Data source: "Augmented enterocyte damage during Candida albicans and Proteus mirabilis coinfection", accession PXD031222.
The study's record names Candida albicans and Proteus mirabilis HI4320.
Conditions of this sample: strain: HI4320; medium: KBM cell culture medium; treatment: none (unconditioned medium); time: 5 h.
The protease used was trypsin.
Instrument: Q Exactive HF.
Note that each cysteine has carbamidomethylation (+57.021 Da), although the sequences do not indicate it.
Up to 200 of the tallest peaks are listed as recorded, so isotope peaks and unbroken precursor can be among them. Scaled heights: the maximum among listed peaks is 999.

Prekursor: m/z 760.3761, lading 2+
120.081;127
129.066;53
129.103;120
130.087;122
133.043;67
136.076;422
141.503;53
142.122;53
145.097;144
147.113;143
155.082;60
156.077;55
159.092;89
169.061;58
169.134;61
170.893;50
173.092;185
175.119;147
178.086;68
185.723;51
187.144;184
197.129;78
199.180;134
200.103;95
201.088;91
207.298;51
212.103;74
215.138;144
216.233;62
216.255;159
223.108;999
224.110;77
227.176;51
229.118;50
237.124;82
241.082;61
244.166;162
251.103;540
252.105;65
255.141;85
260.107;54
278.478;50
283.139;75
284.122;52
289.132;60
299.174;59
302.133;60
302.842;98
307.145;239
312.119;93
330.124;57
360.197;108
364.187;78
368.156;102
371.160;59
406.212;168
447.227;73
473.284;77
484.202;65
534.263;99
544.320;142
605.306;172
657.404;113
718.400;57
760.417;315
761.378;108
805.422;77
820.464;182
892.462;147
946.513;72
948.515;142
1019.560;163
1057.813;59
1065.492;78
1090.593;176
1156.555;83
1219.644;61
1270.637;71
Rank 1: SYLTYSSLAQVCK
Conf.: very strong
Other possibilities: none found
Modified residues: only the fixed ones
Elemental formula: C67H106N16O22S
Monoisotopic mass: 1518.7388 Da
Mass error: -0.8 ppm
Explained intensity: 42%
Backbone bonds with an ion: 10 of 12
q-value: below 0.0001
Source protein: Guanosine-inosine kinase (gsk, B4F1P9)
Position in protein: 389-401
Protein's organism: Proteus mirabilis
Precursor neutral mass: 1518.738 Da
Stretches of unproven order: S1-Y2, T4-Y5
Marked peaks: 147.11 is y1 | 307.15 is y2 | 406.21 is y3 | 534.26 is y4 | 605.31 is y5 | 718.40 is y6 | 805.42 is y7 | 892.46 is y8 | 1156.56 is y10 | 251.10 is b2 | 364.19 is b3 | 129.10 is y1-H2O | 130.09 is y1-NH3 | 289.13 is y2-H2O | 447.23 is b4-H2O | 223.11 is a2 | 299.17 is int(AQV) | 133.04 is imm. C(cam) | 136.08 is imm. Y | 224.11 is a2 isotope | 252.11 is b2 isotope